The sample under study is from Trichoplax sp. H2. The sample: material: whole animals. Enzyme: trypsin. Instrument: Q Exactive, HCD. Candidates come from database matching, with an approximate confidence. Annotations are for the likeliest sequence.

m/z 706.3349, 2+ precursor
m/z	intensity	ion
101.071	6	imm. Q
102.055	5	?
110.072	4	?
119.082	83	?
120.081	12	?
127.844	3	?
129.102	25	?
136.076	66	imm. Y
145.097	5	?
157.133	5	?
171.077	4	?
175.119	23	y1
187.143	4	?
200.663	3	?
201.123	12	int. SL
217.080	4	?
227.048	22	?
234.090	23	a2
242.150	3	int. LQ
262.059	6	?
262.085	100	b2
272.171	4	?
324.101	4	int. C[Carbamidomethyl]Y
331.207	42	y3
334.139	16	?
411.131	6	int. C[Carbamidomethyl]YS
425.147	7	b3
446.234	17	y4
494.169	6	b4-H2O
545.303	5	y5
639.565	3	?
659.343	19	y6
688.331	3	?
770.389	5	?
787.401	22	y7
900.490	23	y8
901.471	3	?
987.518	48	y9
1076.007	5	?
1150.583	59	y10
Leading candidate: TC[Carbamidomethyl]YSLQNVDGVR
Probability: 0.99
Modified residues: carbamidomethylation on C2
Formula: C58H94N18O21S
Theoretical neutral mass: 1410.6562 Da
Precursor mass error: -0.6 ppm
Explained intensity: 69%
Protein match: Clu domain-containing protein (TRIADDRAFT_28748, B3S4I9)
Position in protein: 24-35
Neutral mass: 1410.655 Da
Order not shown by the fragments: T1-C2, G10-V11